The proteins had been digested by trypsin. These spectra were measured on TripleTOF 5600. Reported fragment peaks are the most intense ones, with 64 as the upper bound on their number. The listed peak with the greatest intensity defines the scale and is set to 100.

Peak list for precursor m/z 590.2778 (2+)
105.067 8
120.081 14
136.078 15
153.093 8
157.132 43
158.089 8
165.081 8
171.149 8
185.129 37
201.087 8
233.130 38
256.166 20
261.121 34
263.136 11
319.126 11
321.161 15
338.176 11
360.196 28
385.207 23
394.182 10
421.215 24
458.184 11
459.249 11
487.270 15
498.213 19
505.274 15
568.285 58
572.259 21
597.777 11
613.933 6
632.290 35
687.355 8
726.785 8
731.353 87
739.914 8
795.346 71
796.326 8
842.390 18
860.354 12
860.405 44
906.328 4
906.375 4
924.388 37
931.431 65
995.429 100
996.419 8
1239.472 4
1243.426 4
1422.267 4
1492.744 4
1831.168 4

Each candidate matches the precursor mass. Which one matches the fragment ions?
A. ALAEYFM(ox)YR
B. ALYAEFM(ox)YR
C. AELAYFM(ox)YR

Answer A: ALAEYFM(ox)YR. b and y ions with a match: 10 for A, 6 for B and 6 for C.

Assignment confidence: confident
Ion assignments:
ion	m/z
imm F	120.081
imm Y	136.078
a2+	157.132
b2+	185.129
internal-AE	201.087
b3+	256.166
y2-NH3+	321.161
y2+	338.176
b4+	385.207
y3-CH4SO+	421.215
y7++	498.213
y4-CH4SO+	568.285
y4+	632.290
y5-CH4SO+	731.353
y5+	795.346
b7+	842.390
y6-H2O+	906.375
y6+	924.388
y7-CH4SO+	931.431
y7+	995.429